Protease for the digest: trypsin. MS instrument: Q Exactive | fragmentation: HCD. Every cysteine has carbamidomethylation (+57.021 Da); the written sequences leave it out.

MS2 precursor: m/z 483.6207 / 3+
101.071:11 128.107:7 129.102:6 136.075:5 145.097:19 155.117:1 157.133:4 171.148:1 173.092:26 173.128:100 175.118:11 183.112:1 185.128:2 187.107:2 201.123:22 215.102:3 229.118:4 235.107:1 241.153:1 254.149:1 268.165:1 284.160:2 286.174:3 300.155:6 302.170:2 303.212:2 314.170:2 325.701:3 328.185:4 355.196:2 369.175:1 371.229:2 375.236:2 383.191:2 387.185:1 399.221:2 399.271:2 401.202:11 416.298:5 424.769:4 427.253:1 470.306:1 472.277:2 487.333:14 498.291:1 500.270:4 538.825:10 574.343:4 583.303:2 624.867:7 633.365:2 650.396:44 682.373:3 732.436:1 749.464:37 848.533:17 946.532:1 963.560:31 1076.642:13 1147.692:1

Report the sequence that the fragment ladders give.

For precursor m/z 483.6207 and charge 3+: neutral mass 1447.840 Da.

In the y series, reading runs from the C-terminus and begins at water plus a proton (19.018):
y1 175.118: +156.100 = R
y2 303.212: +128.094 = K
y3 416.298: +113.086 = L/I
y4 487.333: +71.035 = A
y5 650.396: +163.063 = Y
y6 749.464: +99.068 = V
y7 848.533: +99.069 = V
y8 963.560: +115.027 = D
y9 1076.642: +113.082 = L/I
From the end of the y ladder to the whole peptide (MH+): 372.21 = an unread stretch

b ladder as read from the N-terminus, with a proton (1.007) as the base:
b2 201.123: +200.116 = perhaps L/I + S, or T + V (order unknown)
b3 302.170: +101.047 = T

Across the two ladders, b 302.170 to the complement of y 1076.642: 71.04 = A

Partial sequence: <200.116>TALDVVYALKR. Read L as L or I.

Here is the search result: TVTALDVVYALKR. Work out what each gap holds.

Gap 200.116 -> TV (200.116)
Total: 1447.840 Da calculated, 1447.840 Da from the precursor.

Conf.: very strong
Interpreted peaks: 136.075 Y immonium, 145.097 int. TA-28, 157.133 int. AL-28, 173.092 int. TA, 173.128 a2, 175.118 y1, 183.112 b2-18, 185.128 int. AL, 187.107 int. DV-28, 201.123 b2, 215.102 int. DV, 229.118 int. LD, 235.107 int. YA, 268.165 int. TAL-18, 284.160 b3-18, 286.174 int. TAL, 300.155 int. ALD, 302.170 b3, 303.212 y2, 314.170 int. DVV, 325.701 y5^2, 328.185 int. LDV, 355.196 b4-18, 375.236 y6^2, 399.221 int. ALDV, 399.271 y3-17, 401.202 int. TALD, 416.298 y3, 424.769 y7^2, 427.253 int. LDVV, 470.306 y4-17, 487.333 y4, 538.825 y9^2, 574.343 y10^2, 583.303 b6-18, 624.867 y11^2, 633.365 y5-17, 650.396 y5, 682.373 b7-18, 732.436 y6-17, 749.464 y6, 848.533 y7, 946.532 y8-17, 963.560 y8, 1076.642 y9